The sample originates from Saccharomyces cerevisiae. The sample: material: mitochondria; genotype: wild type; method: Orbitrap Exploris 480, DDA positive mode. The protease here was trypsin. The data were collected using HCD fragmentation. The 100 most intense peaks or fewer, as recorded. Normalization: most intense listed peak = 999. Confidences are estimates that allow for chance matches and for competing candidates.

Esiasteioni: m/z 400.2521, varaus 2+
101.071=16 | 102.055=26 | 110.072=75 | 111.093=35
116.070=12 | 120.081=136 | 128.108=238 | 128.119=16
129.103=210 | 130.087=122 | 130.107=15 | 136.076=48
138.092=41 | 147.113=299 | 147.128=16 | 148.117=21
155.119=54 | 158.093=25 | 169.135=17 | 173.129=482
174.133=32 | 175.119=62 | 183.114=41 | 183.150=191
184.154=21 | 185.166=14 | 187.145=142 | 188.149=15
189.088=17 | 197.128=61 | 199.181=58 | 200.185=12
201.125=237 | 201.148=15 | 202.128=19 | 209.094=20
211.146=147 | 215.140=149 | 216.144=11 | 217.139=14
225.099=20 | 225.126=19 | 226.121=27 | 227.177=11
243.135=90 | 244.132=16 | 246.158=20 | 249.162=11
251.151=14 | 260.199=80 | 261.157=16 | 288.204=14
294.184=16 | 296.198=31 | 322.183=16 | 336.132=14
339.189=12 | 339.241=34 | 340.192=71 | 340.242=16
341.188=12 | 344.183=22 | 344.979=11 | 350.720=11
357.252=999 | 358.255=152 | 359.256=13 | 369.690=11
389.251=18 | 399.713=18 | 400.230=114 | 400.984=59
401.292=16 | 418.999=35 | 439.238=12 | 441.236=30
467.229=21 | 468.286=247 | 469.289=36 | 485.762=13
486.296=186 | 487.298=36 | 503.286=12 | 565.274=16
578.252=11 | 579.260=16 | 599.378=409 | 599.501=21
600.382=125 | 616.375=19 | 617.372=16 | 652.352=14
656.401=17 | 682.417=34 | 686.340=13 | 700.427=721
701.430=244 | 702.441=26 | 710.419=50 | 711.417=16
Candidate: VTIEPIK
Certainty: 99%
Modified residues: none; Theoretical neutral mass: 798.4851 Da; Mass error: +5.7 ppm; Source protein: Small ribosomal subunit protein uS3m (VAR1, P02381); Precursor neutral mass: 798.490 Da
Fragment assignments: 357.252: y3 | 700.427: y6 | 173.129: a2 | 599.378: y5 | 147.113: y1 | 468.286: y4-H2O | 701.430: y6 isotope | 201.125: b2 | 129.103: y1-H2O | 183.150: internal PI-CO | 486.296: y4 | 358.255: y3 isotope | 215.140: internal TI | 211.146: internal PI | 187.145: internal TI-CO | 600.382: y5 isotope | 130.087: y1-NH3 | 243.135: internal IE | 260.199: y2 | 340.192: internal IEP | 197.128: internal TI-H2O | 183.114: b2-H2O | 487.298: y4 isotope | 469.289: y4-H2O isotope | 682.417: y6-H2O | 339.241: y3-H2O | 174.133: a2 isotope | 296.198: b3-H2O | 441.236: internal TIEP | 102.055: imm. E | 344.183: internal TIE | 148.117: y1 isotope | 184.154: internal PI-CO isotope | 202.128: b2 isotope | 225.126: internal IE-H2O | 340.242: y3-H2O isotope | 130.107: y1-H2O isotope | 188.149: internal TI-CO isotope | 359.256: y3 2nd isotope | 216.144: internal TI isotope | 350.720: y6(2+)